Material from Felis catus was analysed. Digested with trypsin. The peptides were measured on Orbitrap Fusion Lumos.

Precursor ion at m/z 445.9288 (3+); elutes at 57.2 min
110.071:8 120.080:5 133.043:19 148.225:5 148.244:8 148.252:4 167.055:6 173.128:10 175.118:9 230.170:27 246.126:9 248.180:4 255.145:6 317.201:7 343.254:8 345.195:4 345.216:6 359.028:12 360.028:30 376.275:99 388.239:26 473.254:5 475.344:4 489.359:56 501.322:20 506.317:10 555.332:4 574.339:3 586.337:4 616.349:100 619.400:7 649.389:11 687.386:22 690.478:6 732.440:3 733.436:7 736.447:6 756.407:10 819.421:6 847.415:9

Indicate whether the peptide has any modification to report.
Yes. To report: a TMT 6/10/11-plex tag on the N-terminus, carbamidomethylation on C6 and a TMT 6/10/11-plex tag on K8.

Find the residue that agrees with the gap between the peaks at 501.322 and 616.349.
The gap amounts to 115.027; the matching residue is aspartate (D) at residue mass 115.027.

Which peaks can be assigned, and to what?
616.35	b4
376.28	y1
489.36	y2
230.17	intact tag
388.24	b2
687.39	b5
501.32	b3
133.04	imm(C(cam))
649.39	y3
847.42	b6
317.20	b1
819.42	a6

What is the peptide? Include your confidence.
[TMT6plex]-SALDAC[Carbamidomethyl]IK[TMT6plex] (99%)